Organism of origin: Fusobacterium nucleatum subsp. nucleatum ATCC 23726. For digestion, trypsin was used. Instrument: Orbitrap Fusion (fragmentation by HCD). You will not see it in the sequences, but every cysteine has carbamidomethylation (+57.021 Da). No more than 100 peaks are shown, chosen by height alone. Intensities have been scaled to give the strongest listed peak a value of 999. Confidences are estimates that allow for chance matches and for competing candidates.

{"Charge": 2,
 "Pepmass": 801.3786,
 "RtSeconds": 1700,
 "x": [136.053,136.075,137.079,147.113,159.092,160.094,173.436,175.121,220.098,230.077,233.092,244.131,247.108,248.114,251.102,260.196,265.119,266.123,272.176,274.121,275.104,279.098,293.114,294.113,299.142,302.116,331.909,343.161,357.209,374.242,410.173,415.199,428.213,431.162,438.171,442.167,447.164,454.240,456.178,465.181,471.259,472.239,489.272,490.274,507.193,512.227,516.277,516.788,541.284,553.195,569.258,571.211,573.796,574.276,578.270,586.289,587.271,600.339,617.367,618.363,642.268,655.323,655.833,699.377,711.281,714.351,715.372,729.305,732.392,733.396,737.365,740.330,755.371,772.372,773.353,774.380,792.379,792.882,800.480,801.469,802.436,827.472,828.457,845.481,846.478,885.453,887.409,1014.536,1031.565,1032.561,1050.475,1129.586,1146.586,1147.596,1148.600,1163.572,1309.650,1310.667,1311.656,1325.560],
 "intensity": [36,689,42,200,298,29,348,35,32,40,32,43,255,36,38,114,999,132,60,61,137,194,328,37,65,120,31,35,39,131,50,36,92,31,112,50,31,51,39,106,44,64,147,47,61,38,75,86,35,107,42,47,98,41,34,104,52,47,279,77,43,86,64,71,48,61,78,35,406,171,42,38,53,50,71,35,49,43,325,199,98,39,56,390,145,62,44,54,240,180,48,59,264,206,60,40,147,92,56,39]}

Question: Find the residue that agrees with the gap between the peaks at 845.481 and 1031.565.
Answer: The peaks are 186.084 apart, matching tryptophan (W) with residue mass 186.079.

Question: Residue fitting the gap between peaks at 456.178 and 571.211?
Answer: The interval measures 115.033 and matches aspartate (D), residue mass 115.027.

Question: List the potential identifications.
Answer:
#1 EYYDWIDKDNLK: 0.99

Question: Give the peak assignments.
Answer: 147.113 is y1, 260.196 is y2, 374.242 is y3, 489.272 is y4, 617.367 is y5, 732.392 is y6, 845.481 is y7, 1031.565 is y8, 516.277 is y8^2, 1146.586 is y9, 573.796 is y9^2, 1309.650 is y10, 655.323 is y10^2, 293.114 is b2, 456.178 is b3, 571.211 is b4, 357.209 is y3-17, 471.259 is y4-18, 472.239 is y4-17, 600.339 is y5-17, 715.372 is y6-17, 827.472 is y7-18, 828.457 is y7-17, 1014.536 is y8-17, 275.104 is b2-18, 438.171 is b3-18, 553.195 is b4-18, 1325.560 is b10-17, 265.119 is a2, 792.379 is precursor-18^2, 230.077 is internal-DN, 244.131 is internal-DK, 251.102 is internal-YD-28, 274.121 is internal-DW-28, 279.098 is internal-YD, 302.116 is internal-DW, 343.161 is internal-DNL, 415.199 is internal-DWI, 442.167 is internal-YYD, 465.181 is internal-YDW, 136.075 is immonium Y, 159.092 is immonium W, 137.079 is immonium Y isotope, 160.094 is immonium W isotope, 266.123 is a2 isotope, 490.274 is y4 isotope, 733.396 is y6 isotope, 792.882 is precursor-18^2 isotope, 846.478 is y7 isotope, 1032.561 is y8 isotope, 1147.596 is y9 isotope, 1148.600 is y9 2nd isotope

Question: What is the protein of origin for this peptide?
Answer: ADP-L-glycero-D-manno-heptose-6-epimerase (hldD, Q8RIA5), residues 46 to 57.

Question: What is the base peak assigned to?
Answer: m/z 265.119 is assigned as a2, that is, the first 2 residues (EY), charge 1+, minus CO.